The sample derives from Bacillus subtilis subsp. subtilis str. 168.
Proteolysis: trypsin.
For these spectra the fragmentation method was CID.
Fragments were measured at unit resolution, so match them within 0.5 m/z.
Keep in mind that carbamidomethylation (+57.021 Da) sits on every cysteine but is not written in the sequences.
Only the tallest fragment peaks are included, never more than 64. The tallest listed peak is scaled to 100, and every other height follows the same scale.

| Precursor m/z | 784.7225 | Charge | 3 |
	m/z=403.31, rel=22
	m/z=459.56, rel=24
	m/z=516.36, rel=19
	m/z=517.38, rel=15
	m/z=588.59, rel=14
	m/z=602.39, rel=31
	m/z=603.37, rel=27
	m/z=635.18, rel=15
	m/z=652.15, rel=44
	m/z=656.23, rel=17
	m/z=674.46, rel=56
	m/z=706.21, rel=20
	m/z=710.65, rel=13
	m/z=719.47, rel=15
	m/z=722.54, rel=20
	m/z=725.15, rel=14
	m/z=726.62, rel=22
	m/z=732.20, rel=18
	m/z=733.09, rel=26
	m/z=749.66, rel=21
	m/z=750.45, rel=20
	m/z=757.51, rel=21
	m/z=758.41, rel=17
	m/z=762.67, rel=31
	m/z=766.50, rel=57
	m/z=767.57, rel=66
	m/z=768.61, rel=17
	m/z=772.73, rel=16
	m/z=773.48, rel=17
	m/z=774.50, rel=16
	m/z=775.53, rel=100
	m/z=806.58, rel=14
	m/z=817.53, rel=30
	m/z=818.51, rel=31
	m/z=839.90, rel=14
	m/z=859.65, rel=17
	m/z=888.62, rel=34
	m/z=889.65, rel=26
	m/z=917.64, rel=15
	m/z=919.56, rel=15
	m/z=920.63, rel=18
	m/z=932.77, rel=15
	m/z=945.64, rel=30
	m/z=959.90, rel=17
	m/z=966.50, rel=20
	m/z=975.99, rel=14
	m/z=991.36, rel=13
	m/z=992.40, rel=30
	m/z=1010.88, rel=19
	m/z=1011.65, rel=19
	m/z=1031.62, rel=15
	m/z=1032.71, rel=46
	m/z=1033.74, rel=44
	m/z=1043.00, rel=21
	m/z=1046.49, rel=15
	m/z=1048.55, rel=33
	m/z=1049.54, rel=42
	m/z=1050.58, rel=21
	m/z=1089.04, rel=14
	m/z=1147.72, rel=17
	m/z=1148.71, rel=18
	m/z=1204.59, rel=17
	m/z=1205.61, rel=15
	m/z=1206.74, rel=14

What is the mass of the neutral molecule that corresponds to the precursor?
2351.146 Da, where the mass equals 3 times (m/z − 1.00728).

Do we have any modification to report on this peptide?
No reportable modification.

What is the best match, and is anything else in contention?
  STVEADFANNLGGMGITGTLAANK - very strong, 99%

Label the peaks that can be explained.
403.31  y(4)
516.36  y(5)
652.15  y(14)^2
674.46  y(7)
733.09  b(15)^2
757.51  y(8)-H2O or y(16)-H2O^2
766.50  y(16)^2
775.53  y(8)
839.90  b(17)^2
859.65  b(18)-H2O^2
888.62  y(9)
945.64  y(10)
1046.49  b(22)^2
1049.54  b(10)
1050.58  b(10) iso1

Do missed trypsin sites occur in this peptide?
There are none.